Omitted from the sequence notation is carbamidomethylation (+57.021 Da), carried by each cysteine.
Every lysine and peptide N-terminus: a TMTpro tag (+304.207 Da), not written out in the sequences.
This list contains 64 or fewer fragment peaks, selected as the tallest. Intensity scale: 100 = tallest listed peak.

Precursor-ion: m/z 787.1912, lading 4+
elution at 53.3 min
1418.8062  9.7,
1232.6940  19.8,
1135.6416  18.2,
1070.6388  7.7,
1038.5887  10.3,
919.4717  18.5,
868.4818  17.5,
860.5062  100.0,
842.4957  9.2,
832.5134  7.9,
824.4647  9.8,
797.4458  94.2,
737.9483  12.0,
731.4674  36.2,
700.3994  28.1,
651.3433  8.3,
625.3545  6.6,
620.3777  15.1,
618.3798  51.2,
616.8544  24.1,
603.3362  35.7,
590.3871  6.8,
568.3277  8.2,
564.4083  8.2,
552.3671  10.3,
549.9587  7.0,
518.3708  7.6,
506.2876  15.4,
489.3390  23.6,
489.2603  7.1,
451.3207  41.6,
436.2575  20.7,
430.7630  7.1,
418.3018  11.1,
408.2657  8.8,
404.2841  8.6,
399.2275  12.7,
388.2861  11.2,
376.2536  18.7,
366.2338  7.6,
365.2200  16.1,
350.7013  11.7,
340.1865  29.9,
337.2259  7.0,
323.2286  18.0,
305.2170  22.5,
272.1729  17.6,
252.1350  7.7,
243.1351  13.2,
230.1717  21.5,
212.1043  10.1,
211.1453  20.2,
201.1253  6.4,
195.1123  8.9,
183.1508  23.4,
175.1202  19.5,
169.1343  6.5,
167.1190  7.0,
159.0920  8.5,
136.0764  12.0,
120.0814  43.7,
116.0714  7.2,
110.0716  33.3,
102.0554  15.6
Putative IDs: {"ALELEPLELEGSLAGSPPGLAPPPPPHR": "very strong"}
Mods: only the fixed ones
Formula: C137[13C]7H230N34[15N]2O42
Calculated mass: 3144.7144 Da
Cleavages seen: 16 of 27
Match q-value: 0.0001
From protein: Proline-rich protein 7 (Prr7, Q3V0I2)
Protein positions: 53-80
Identified fragments: 102.0554 (imm. E) | 110.0716 (imm. H) | 167.1190 (PP-28 internal) | 175.1202 (y1) | 183.1508 (PL-28 internal) | 195.1123 (PP internal) | 201.1253 (SL internal) | 211.1453 (PL internal) | 243.1351 (LE internal) | 252.1350 (PPG internal) | 305.2170 (whole tag) | 340.1865 (LEP internal) | 350.7013 (y6^2+) | 365.2200 (PPGL internal) | 376.2536 (b1) | 399.2275 (y7^2+) | 436.2575 (PPGLA internal) | 489.2603 (y4-17) | 489.3390 (b2) | 506.2876 (y4) | 568.3277 (y11^2+) | 590.3871 (a3) | 603.3362 (y5) | 616.8544 (y12^2+) | 618.3798 (b3) | 700.3994 (y6) | 731.4674 (b4) | 797.4458 (y7) | 824.4647 (y17^2+) | 832.5134 (a5) | 842.4957 (b5-18) | 860.5062 (b5) | 868.4818 (y8) | 1038.5887 (y10) | 1070.6388 (b7) | 1135.6416 (y11) | 1232.6940 (y12)

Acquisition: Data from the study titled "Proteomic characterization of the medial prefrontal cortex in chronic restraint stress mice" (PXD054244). The sample originates from Mus musculus. Proteins were digested with trypsin. The experiment used Orbitrap Fusion Lumos as its mass spectrometer.